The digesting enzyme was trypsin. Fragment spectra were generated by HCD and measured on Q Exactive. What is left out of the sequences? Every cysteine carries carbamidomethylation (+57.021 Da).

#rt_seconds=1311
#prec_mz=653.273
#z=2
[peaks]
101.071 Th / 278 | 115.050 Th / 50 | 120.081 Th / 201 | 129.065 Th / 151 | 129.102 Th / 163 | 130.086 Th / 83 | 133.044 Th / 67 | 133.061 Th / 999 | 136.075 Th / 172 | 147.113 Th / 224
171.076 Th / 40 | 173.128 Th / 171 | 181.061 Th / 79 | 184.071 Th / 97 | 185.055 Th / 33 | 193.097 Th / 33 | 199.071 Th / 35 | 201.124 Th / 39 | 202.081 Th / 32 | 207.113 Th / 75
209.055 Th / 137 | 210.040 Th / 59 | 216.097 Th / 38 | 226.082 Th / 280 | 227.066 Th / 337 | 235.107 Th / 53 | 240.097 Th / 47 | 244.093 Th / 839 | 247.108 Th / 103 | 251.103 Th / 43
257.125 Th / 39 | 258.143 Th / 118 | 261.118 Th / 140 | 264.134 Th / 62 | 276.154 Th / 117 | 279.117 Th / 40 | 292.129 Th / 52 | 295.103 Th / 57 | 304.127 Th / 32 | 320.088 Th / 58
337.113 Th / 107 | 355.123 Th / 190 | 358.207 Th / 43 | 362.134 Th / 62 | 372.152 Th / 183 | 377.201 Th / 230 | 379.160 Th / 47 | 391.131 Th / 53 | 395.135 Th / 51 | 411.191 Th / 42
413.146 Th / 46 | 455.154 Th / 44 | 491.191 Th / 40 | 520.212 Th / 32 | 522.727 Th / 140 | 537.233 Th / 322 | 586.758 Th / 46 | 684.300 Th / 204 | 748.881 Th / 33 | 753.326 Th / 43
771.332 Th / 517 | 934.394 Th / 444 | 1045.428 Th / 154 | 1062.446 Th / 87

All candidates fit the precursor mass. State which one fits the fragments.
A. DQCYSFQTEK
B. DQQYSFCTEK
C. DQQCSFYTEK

Option B.

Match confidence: firm, 99%
Fragment ions: 244.09: b2, 771.33: y6, 934.39: y7, 227.07: b2-NH3, 537.23: y4, 226.08: b2-H2O, 101.07: Imm-Q, 377.20: y3, 147.11: y1, 684.30: y5, 120.08: Imm-F, 355.12: b3-NH3, 372.15: b3, 136.08: Imm-Y, 129.10: y1-H2O, 1045.43: y8-NH3, 522.73: y8-H2O++, 258.14: y2-H2O, 276.15: y2, 1062.45: y8, 130.09: y1-NH3, 207.11: SF-CO internal, 133.04: Imm-C(cam), 264.13: QY-CO internal, 235.11: SF internal, 292.13: QY internal, 395.14: SFC internal, 379.16: QYS internal, 586.76: y9-H2O++, 251.10: YS internal, 753.33: y6-H2O, 257.13: QQ internal, 216.10: a2